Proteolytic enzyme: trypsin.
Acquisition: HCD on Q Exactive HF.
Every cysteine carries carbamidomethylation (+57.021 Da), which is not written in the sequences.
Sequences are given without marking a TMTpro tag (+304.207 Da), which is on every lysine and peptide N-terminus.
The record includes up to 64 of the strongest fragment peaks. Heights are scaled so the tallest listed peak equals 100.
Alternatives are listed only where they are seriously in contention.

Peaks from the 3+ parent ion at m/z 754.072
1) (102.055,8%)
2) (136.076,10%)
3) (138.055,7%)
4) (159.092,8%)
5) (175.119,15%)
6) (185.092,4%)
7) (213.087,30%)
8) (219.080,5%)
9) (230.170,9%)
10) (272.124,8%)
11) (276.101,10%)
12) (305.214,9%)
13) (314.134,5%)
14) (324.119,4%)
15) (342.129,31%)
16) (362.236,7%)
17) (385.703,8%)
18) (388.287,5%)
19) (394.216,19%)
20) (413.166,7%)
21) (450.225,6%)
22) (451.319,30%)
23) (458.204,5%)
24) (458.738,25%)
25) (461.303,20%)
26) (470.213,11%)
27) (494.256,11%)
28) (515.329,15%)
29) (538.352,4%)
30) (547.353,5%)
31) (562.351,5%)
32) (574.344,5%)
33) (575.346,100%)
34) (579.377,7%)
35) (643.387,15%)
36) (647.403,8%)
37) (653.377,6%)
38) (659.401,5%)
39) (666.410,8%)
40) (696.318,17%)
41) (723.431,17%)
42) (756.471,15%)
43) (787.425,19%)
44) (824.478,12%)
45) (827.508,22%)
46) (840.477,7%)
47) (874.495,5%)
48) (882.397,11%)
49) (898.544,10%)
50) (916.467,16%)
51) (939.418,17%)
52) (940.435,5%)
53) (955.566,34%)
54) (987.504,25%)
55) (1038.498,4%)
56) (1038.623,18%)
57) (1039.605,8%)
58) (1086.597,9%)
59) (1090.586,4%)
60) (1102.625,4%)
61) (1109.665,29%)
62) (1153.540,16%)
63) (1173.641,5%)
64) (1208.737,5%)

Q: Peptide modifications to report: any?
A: Yes. What should be reported: oxidation on M1.

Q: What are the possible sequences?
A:
1) M[Oxidation]DEWGVDVALTGSQK | high

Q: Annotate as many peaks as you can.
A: {"451.32": "y1", "723.43": "y4", "939.42": "b5", "696.32": "b3", "824.48": "y5", "882.40": "b4", "305.21": "intact tag", "666.41": "y3", "159.09": "immonium W", "102.06": "immonium E", "579.38": "y2", "562.35": "y2-NH3"}

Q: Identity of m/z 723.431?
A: The annotation at m/z 723.431 is y4, which stands for the last 4 residues (GSQK), charge 1+.

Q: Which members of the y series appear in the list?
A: y1, y2, y3, y4 and y5.

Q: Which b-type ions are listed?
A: b3, b4 and b5.

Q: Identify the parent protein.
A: Serine--glyoxylate aminotransferase (AGT1, Q56YA5), residues 187 to 201; number of other genes with the same peptide: 1.